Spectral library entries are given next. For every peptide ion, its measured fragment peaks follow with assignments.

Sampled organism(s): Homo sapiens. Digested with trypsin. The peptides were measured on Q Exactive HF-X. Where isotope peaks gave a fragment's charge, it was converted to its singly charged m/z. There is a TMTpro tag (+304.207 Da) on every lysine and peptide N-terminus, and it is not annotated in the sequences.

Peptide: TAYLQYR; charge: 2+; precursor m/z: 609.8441
110.072 8
112.087 4 imm. R-NH3
115.087 3
116.071 3
119.102 3
136.076 16 imm. Y
157.108 3 y1-H2O
158.092 11 y1-NH3
175.119 29 y1
206.093 3
209.234 2
209.243 2
230.170 5
233.180 2
235.108 3
242.150 4
247.107 2
249.160 2
277.151 3
290.162 2
292.129 2
292.175 7
305.214 4 tag ion
310.186 2
321.156 8 y2-NH3
323.225 6
338.182 5 y2
348.192 2 int AYL
388.288 2
405.213 3 int YLQ
406.262 5 b1
418.280 2
419.278 9
431.205 3
432.188 3
449.214 3 y3-NH3
451.320 4
466.242 3 y3
477.300 11 b2
562.299 2 y4-NH3
564.314 2
579.327 3 y4
612.369 4 a3
640.364 23 b3
725.454 2 a4
742.389 3 y5
753.448 10 b4
770.474 2
813.425 6 y6
881.507 6 b5
914.474 3
971.493 2
980.638 3
986.509 3
989.516 5
1013.517 5
1019.534 5
1039.529 2
1040.519 13
1045.534 17
1057.543 88
1062.558 100
1087.543 12
1217.678 28
ID confidence: 0.99

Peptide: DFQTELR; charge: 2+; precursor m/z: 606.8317
110.072 16
112.087 6 imm. R-NH3
115.087 6
116.071 5
120.069 2
120.081 9 imm. F
136.076 12
156.113 3
158.093 12 y1-NH3
167.082 2
175.087 6
175.119 50 y1
209.201 5
209.210 3
213.087 2
230.114 2
230.170 14
231.098 4
233.180 4
259.104 2
271.176 9 y2-NH3
276.134 5
288.203 36 y2
305.214 14 tag ion
323.225 14
338.150 2
369.262 2
388.288 3
389.708 2
390.304 2
417.245 3 y3
418.299 4
420.242 12 b1
442.173 2
451.320 10
452.283 2
501.268 2 y4-NH3
518.294 3 y4
546.358 3
548.374 2
564.405 2
567.310 7 b2
584.339 3
646.353 2 y5
674.416 4
695.370 10 b3
778.407 3 b4-H2O
793.421 52 y6
796.418 3 b4
897.469 3 a5
908.450 3
925.459 7 b5
965.468 2
983.494 4
1012.504 2
1034.493 10
1039.509 23
1052.521 58
1057.537 100
1080.518 9
1086.537 2
1114.582 2
1657.833 4
1661.844 6
ID confidence: 0.99

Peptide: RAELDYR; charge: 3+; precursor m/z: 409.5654
110.072 8
112.087 7 imm. R-NH3
113.071 1
115.087 6
116.071 5
120.069 1
120.081 2
136.076 25 imm. Y
140.082 2
157.109 2 y1-H2O
158.093 12 y1-NH3
161.002 5
173.092 1 int AE-CO
175.119 26 y1
201.087 2 int AE
206.093 7
210.582 3
211.119 1
221.006 3
231.161 3 b1(2+)
251.103 2
279.134 2
300.177 2
303.145 3
305.214 4 tag ion
315.995 2
317.204 3
320.172 2 y2-H2O
321.156 12 y2-NH3
322.241 2
323.224 4
331.201 5 b3(2+)
338.182 100 y2
373.746 2
387.743 1 b4(2+)
436.184 1 y3-NH3
444.289 6
453.208 4 y3
487.332 1
500.260 6
515.327 3 b2-NH3
566.294 4 y4
644.369 4 b3-NH3
656.386 1
657.387 3
660.396 1
661.399 3 b3
677.325 1 y5-H2O
695.336 2 y5
711.345 1
727.376 2
728.371 5
729.371 12
732.383 4
733.382 5
734.388 9
757.366 2
760.377 3
766.373 9 y6
889.507 17 b5
1053.536 2
1065.546 4
1071.564 5
1226.682 5 prec
ID confidence: 0.99

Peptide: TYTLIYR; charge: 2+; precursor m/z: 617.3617
110.072 10
112.087 4 imm. R-NH3
115.087 2
116.071 3
120.081 13
136.076 15 imm. Y
158.093 7 y1-NH3
175.119 36 y1
183.149 2
206.093 5
215.139 2
226.119 2
230.170 6
233.180 2
249.160 2
265.119 2
272.172 5
275.126 3
277.152 3
305.214 5 tag ion
321.156 12 y2-NH3
323.225 9
338.182 6 y2
360.192 4 int YTL-H2O
362.236 3
378.203 2 int YTL
378.267 3 a1
388.252 4
406.263 18 b1
409.231 2
434.240 2 y3-NH3
440.283 7
451.267 2 y3
491.287 2 int YTLI
546.290 2
564.352 2 y4
569.326 5 b2
604.309 2
622.320 3
626.350 2
652.363 6 b3-H2O
659.374 5
665.398 2 y5
670.374 18 b3
728.427 2
755.464 3 a4
765.449 4 b4-H2O
783.459 17 b4
828.462 4 y6
896.543 6 b5
929.509 2
1001.544 3
1004.555 5
1011.537 2
1017.553 2
1028.552 7
1033.569 9
1055.555 8
1060.571 17
1072.580 68
1078.599 100
1100.572 4
1106.592 8
1233.718 30 prec
ID confidence: 0.99

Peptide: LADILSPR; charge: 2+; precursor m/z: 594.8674
110.072 89
112.087 8 imm. R-NH3
115.087 7
120.081 51
136.076 14
140.082 4
141.102 3
155.163 6
157.163 4
157.169 7
158.092 7 y1-NH3
159.092 3
159.176 3
166.061 4
175.119 26 y1
201.124 4
212.140 3
230.170 15
232.177 4
233.180 6
255.146 28 y2-NH3
272.172 15 y2
288.203 3
300.155 4 int ADI
300.445 5
304.230 4
305.214 28 tag ion
314.673 3
323.225 39
324.167 3
342.178 8 y3-NH3
359.205 7 y3
364.252 3
376.252 8
388.289 4
390.303 6 a1
406.263 4
418.299 16 b1
434.258 12
440.283 5
451.321 15
452.285 6
472.289 9 y4
475.322 6
489.337 7 b2
522.358 3
585.373 33 y5
586.376 40
604.362 17 b3
605.367 19
700.401 3 y6
717.448 9 b4
718.451 11
772.438 5
831.539 5
900.557 4
960.567 4
1011.566 11
1015.583 9
1017.586 8
1028.594 100
1033.609 87
1061.604 8
1189.732 49
ID confidence: 0.99